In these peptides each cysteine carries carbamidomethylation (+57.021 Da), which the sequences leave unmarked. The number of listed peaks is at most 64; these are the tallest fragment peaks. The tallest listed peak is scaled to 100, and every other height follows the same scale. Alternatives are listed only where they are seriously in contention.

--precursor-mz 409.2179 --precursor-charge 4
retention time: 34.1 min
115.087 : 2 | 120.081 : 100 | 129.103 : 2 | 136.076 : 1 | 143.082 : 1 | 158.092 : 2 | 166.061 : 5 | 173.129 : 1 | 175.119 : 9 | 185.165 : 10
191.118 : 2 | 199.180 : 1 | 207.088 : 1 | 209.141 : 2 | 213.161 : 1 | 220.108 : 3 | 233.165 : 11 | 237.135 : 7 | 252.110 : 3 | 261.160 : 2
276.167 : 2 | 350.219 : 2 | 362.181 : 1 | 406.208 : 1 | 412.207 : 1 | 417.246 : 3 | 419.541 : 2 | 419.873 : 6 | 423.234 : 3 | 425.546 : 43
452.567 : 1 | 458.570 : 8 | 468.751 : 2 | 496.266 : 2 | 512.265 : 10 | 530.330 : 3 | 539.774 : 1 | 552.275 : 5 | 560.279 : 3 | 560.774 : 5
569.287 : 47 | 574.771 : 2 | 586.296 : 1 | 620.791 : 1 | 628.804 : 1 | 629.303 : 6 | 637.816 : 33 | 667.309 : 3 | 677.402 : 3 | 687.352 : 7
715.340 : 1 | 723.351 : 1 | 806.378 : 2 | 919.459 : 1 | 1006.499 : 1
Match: FLVHNSIRDEFTR 99%
PTMs: none | Monoisotopic mass: 1632.8372 Da | Precursor mass error: +3.2 ppm | Bond coverage: 12 of 12 | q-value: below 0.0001 | Stretches of unproven order: none
Annotation: immonium F (120.081), y9++ (569.287), y10+++ (425.546), y10++ (637.816), a2 (233.165), y8++ (512.265), internal LV-CO (185.165), y1 (175.119), y11+++ (458.570), internal VH (237.135), y11++ (687.352), y10-NH3++ (629.303), y4 (552.275), y9-NH3++ (560.774), y3 (423.234), internal HN (252.110), y5 (667.309), y9-H2O++ (560.279), b2 (261.160), y12+++ (496.266), y7++ (468.751), y2 (276.167), internal VH-CO (209.141), y6-NH3 (806.378), internal LVH (350.219), y1-NH3 (158.092), internal LV (213.161), y7-NH3 (919.459), y6++ (412.207), y8-NH3 (1006.499), y3-NH3 (406.208)

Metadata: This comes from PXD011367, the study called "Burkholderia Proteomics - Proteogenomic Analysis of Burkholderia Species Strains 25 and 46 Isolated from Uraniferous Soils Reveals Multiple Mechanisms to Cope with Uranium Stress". Organism: Burkholderia sp. H5.7(2011). Recorded for this sample: strain: SRS-46; genome: SAMN08567954; material: cells; treatment: untreated (no uranium); dose: 0 µM uranium; time: 1 day; medium: 4 M medium with 0.04% yeast extract. The peptides result from digestion with trypsin. The peptides were measured on Q Exactive.